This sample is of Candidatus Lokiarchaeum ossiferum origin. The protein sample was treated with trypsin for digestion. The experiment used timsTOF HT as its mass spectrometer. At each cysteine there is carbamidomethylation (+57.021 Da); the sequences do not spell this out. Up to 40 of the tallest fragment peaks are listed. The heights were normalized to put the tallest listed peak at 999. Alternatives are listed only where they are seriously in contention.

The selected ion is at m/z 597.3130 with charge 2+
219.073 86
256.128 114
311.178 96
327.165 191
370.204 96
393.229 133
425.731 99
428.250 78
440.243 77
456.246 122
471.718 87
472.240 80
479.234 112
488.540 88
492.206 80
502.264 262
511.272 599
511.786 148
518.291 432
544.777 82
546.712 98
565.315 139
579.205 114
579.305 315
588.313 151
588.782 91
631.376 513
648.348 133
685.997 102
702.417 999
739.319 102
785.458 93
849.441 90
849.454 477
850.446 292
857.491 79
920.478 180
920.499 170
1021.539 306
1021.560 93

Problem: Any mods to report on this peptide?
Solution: Yes. Reportable: oxidation on M5.

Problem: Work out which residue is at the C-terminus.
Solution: Lysine [K].

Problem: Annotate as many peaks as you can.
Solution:
- y5, 518.291
- y6, 631.376
- y7, 702.417
- y8, 849.454
- y9, 920.478
- y10, 1021.539
- y10²⁺, 511.272
- b5, 492.206
- y10-H2O²⁺, 502.264
- b3-H2O, 256.128
- b4-H2O, 327.165
- prec-CH4SO²⁺, 565.315
- prec-H2O²⁺, 588.313

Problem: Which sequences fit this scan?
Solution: ATTAM(+15.99)AIGSNIK (confident, 99%)

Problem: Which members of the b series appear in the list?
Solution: b5.

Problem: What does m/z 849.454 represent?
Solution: m/z 849.454 is y8: the last 8 residues (MAIGSNIK), charge 1+.

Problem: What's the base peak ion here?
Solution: The peak at m/z 702.417 is the ion y7, which here means the last 7 residues (AIGSNIK), charge 1+.

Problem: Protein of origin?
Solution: Crotonobetainyl-CoA reductase (NEF87_003131, A0ABY6HW85), residues 427 to 438.